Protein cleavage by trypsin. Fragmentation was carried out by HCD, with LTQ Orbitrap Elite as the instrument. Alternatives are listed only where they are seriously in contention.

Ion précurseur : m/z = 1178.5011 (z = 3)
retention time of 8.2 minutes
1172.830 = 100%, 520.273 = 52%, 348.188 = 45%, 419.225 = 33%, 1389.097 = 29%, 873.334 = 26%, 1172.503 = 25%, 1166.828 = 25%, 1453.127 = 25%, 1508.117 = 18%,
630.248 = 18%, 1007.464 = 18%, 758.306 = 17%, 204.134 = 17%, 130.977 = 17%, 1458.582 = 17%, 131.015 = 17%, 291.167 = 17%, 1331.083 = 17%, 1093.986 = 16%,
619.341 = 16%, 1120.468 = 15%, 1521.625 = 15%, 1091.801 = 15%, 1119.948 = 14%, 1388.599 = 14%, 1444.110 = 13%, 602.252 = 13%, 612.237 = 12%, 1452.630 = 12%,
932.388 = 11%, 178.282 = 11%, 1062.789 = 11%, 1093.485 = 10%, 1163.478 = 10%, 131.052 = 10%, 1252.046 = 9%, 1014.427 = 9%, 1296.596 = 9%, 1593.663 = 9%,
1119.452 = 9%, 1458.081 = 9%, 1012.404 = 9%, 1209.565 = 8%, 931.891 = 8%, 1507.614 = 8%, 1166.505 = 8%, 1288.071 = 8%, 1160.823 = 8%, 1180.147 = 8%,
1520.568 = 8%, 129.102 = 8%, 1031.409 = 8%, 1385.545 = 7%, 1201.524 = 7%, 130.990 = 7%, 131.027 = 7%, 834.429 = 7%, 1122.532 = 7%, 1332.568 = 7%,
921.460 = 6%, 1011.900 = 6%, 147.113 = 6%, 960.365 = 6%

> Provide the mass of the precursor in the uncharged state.
Result 3532.481 Da; calc: (m/z − 1.00728) × 3.

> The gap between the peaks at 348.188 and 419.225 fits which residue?
The difference is 71.037, which corresponds to alanine (A), residue mass 71.037.

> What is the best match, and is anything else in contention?
SSSSGSHQDSATSEGDRSVC(cam)SQSSSNSSQVTAGSGK
How sure: 99%
Other contenders: none in contention

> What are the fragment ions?
129.102 y1-H2O
147.113 y1
204.134 y2
291.167 y3
348.188 y4
419.225 y5
520.273 y6
602.252 a7
612.237 b7-H2O
619.341 y7
630.248 b7
758.306 b8
834.429 y9
873.334 b9
921.460 y10
931.891 b19 2+
932.388 b19 2+ 13C
960.365 b10
1007.464 y20 2+
1011.900 b20 2+
1012.404 b20 2+ 13C
1031.409 b11
1093.485 y22 2+
1093.986 y22 2+ 13C
1119.452 b22 2+
1119.948 b22 2+ 13C
1122.532 y12
1172.503 prec-H2O 3+
1172.830 prec-NH3 3+
1201.524 y24 2+
1209.565 y13
1252.046 y25 2+
1296.596 y14
1331.083 y27 2+
1385.545 b28-NH3 2+
1388.599 y28 2+
1389.097 y28 2+ 13C
1444.110 y29-NH3 2+
1452.630 y29 2+
1453.127 y29 2+ 13C
1458.081 b29 2+
1458.582 b29 2+ 13C
1507.614 b30 2+
1508.117 b30 2+ 13C
1520.568 b16
1593.663 b32 2+

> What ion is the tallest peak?
m/z 1172.830 is due to prec-NH3 3+, that is, the whole peptide after loss of ammonia.